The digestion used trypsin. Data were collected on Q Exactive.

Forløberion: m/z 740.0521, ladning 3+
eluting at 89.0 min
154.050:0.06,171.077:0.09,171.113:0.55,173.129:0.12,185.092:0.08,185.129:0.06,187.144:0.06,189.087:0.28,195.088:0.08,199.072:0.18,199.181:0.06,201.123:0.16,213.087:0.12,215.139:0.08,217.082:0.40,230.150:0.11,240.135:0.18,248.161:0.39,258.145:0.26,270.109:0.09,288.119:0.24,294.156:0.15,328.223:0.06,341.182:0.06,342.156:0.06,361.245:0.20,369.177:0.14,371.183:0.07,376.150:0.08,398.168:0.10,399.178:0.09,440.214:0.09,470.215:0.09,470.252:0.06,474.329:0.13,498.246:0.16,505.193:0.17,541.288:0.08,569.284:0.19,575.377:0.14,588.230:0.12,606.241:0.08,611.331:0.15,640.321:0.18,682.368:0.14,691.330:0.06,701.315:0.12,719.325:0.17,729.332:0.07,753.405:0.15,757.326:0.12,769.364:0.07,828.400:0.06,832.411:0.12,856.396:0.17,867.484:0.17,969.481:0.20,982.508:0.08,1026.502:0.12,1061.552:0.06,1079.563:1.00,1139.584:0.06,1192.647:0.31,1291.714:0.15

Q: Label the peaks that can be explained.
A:
248.161 y2
361.245 y3
474.329 y4
575.377 y5
867.484 y7
982.508 y8
1079.563 y9
1192.647 y10
1291.714 y11
171.113 b2
258.145 b3
1026.502 b11
1139.584 b12
1061.552 y9-18
240.135 b3-18
369.177 b4-18
440.214 b5-18
230.150 a3
173.129 internal LS-28
185.092 internal PD-28
187.144 internal TL-28
189.087 internal SE-28
195.088 internal GH
199.072 internal SE-18
201.123 internal LS
213.087 internal PD
215.139 internal TL
217.082 internal SE
270.109 internal SEA-18
288.119 internal SEA
294.156 internal GHV
328.223 internal TLL
342.156 internal FGH
376.150 internal PDY
399.178 internal GFGH
505.193 internal PDYE
606.241 internal PDYET
719.325 internal PDYETL

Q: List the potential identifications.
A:
* GLSEAAGFGHVIPDYETLLTK | very high, 99%

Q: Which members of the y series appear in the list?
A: y2, y3, y4, y5, y7, y8, y9, y10 and y11.